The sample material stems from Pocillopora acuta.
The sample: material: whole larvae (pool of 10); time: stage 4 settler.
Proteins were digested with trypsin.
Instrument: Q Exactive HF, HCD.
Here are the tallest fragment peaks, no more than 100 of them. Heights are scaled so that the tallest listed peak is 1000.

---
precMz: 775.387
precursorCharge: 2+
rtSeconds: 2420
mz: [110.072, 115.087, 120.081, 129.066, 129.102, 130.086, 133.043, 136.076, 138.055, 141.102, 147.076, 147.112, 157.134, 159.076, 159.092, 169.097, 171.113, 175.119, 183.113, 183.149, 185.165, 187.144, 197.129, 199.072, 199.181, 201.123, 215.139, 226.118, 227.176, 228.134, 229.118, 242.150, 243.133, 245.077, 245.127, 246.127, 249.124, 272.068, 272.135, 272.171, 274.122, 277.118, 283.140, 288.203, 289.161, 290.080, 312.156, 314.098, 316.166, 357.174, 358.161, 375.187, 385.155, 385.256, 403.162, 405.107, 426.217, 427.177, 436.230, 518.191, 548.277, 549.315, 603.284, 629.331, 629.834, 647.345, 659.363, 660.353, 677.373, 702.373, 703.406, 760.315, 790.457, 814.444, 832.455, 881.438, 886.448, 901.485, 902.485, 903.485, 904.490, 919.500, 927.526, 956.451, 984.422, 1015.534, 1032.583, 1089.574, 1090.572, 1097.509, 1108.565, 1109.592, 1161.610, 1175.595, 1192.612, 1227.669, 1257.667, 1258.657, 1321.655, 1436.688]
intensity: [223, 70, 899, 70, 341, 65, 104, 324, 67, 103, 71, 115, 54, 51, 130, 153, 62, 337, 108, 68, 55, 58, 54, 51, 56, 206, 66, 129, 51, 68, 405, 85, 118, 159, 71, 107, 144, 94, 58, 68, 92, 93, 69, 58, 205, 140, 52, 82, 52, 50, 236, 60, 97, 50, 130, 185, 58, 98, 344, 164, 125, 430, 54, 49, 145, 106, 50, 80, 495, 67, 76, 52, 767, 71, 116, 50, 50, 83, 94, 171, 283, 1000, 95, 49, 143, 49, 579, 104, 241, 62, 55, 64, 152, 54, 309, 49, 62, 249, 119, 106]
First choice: LDEC(+57.02)LELQLFNR - 0.99
Mods: carbamidomethylation on C4; Formula: C67H108N18O22S; Monoisotopic mass: 1548.7606 Da; Matched intensity: 57%; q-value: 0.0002; Order not fixed by the main ion series: none
Ion assignments: 120.081 is immonium F, 133.043 is immonium C(cam), 175.119 is y1, 201.123 is a2, 215.139 is int LE-CO, 229.118 is b2, 242.150 is int LQ, 243.133 is int LE, 245.077 is int DE, 246.127 is int C(+57.02)L-CO, 272.068 is int EC(+57.02)-H2O, 272.135 is y2-NH3, 274.122 is int C(+57.02)L, 289.161 is y2, 290.080 is int EC(+57.02), 358.161 is b3, 385.155 is int EC(+57.02)L-H2O, 403.162 is int EC(+57.02)L, 405.107 is int DEC(+57.02), 436.230 is y3, 518.191 is b4, 549.315 is y4, 677.373 is y5, 760.315 is b6, 790.457 is y6, 901.485 is y7-H2O, 902.485 is y7-H2O 13C, 919.500 is y7, 1032.583 is y8, 1097.509 is b9-NH3, 1175.595 is y9-NH3, 1192.612 is y9, 1321.655 is y10, 1436.688 is y11